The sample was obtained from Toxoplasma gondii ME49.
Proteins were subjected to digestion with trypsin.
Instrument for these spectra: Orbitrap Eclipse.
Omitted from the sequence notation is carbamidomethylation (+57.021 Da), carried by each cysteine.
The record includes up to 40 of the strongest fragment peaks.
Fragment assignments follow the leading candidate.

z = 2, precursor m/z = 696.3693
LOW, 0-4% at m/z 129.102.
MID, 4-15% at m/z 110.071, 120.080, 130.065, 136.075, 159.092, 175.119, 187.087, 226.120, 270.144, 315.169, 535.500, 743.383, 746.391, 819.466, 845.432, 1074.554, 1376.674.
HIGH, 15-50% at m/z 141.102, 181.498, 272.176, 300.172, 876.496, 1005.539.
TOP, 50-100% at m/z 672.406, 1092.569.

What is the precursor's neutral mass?
Neutral mass: 1390.724 Da; formula: (m/z − 1.00728) × 2.

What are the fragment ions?
120.08: immonium F, 159.09: immonium W, 175.12: y1+, 272.18: a2+, 300.17: b2+, 672.41: y6+, 819.47: y7+, 876.50: y8+, 1005.54: y9+, 1074.55: y10-H2O+, 1092.57: y10+

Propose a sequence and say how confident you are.
  LWSEGFPVTSLR (prob. 99%)

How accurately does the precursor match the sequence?
The theoretical m/z is 696.3695, which gives an error of -0.3 ppm.

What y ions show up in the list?
y1, y6, y7, y8, y9 and y10.

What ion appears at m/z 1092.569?
mz=1092.569; ion=y10+; description=the last 10 residues (SEGFPVTSLR), charge 1+